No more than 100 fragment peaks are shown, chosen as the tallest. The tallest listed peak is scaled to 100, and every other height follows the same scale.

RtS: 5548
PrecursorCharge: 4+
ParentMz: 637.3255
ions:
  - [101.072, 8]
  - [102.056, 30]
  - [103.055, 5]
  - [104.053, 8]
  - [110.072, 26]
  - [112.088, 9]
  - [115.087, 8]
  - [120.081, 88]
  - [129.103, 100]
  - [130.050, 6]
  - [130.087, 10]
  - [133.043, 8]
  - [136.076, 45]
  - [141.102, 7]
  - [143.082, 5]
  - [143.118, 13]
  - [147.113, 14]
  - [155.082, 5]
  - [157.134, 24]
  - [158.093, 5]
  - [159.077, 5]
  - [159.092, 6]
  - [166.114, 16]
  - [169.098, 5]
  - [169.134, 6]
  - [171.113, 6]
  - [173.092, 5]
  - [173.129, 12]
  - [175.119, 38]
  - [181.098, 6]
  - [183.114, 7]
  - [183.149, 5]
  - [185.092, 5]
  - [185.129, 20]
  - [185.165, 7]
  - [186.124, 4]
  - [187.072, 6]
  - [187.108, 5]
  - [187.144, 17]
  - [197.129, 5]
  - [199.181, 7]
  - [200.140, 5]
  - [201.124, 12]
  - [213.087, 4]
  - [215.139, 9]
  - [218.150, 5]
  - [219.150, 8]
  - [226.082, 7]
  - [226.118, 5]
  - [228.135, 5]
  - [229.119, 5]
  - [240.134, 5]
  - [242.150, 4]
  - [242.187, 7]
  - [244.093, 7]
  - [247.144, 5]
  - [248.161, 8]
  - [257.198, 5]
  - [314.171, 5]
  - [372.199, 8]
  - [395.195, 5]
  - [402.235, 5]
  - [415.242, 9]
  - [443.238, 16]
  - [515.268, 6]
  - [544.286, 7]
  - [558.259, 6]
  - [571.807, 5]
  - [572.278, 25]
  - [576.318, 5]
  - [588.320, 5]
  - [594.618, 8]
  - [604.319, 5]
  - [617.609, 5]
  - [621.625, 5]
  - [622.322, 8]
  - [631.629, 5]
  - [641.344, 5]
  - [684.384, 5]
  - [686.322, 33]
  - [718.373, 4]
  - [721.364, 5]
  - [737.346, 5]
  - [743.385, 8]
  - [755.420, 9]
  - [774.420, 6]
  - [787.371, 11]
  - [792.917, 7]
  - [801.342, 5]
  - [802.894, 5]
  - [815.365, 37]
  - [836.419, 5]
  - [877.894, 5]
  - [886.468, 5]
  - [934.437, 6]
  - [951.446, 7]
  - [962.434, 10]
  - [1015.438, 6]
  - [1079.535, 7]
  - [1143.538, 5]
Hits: {"RTNAENEFVTIKKDVDGAYM(ox)TK": 0.99}
Chemical formula: C109H176N30O38S; Mass error: +9.7 ppm; Explained intensity: 52%; Protein: Keratin, type II cytoskeletal 1 (KRT1, P04264); Measured neutral mass: 2545.273 Da; Order taken from the database: R1-N3, T10-K12, D14-V15, D16-A18
Peak identities:
129.103	y1-H2O
120.081	imm(F)
136.076	imm(Y)
815.365	b7
686.322	b6
102.056	imm(E)
572.278	b5
443.238	b4
147.113	y1
787.371	a7
130.087	y1-NH3
962.434	b8
415.242	a4
112.088	imm(R-NH3)
622.322	y6-CH4SO
372.199	b3
104.053	imm(M)
743.385	y13 2+
248.161	y2
244.093	DGA internal
792.917	y14 2+
1079.535	y10-CH4SO
544.286	a5
951.446	y9-CH4SO
934.437	a8
558.259	y4
1015.438	y9
836.419	y8-CH4SO
801.342	y7
737.346	y7-CH4SO
1143.538	y10
395.195	y3

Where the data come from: Organism(s): Homo sapiens. Sample conditions: method: Q Exactive, nanoUPLC C18, data-dependent MS/MS; material: archaeological dental calculus; extract: FASP tryptic peptides. The proteins had been digested by trypsin. The data were collected using HCD fragmentation.